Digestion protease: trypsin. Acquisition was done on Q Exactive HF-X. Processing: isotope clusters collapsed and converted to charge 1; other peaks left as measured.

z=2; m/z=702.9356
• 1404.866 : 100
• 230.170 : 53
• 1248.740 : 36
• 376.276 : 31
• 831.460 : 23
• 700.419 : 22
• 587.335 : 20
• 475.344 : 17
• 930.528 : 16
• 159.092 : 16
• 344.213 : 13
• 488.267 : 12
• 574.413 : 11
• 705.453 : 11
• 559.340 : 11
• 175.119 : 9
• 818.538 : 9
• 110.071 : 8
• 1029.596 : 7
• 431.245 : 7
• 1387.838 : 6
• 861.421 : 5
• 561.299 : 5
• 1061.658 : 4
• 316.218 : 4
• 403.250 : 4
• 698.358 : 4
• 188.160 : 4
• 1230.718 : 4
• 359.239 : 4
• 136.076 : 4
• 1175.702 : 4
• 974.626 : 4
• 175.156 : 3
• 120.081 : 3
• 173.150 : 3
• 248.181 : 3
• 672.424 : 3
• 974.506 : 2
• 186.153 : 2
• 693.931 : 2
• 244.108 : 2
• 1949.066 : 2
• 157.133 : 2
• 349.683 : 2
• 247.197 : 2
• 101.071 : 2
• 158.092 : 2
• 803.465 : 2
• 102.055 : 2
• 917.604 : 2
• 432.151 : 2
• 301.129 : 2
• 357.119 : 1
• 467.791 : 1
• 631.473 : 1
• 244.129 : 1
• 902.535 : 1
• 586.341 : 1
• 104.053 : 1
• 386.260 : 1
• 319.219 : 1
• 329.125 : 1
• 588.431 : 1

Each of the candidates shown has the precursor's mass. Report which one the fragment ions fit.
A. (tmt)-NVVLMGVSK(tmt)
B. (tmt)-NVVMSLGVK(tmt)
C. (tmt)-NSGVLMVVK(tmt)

It is C, (tmt)-NSGVLMVVK(tmt).

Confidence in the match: 0.99
Annotated peaks:
104.053,M immonium
230.170,cleaved tag
244.129,int(SGV)
316.218,a1+
344.213,b1+
376.276,y1+
403.250,a2+
431.245,b2+
475.344,y2+
488.267,b3+
559.340,a4+
574.413,y3+
587.335,b4+
672.424,a5+
693.931,prec-H2O++
700.419,b5+
705.453,y4+
803.465,a6+
818.538,y5+
831.460,b6+
902.535,a7+
917.604,y6+
930.528,b7+
974.626,y7+
1029.596,b8+
1061.658,y8+
1404.866,prec+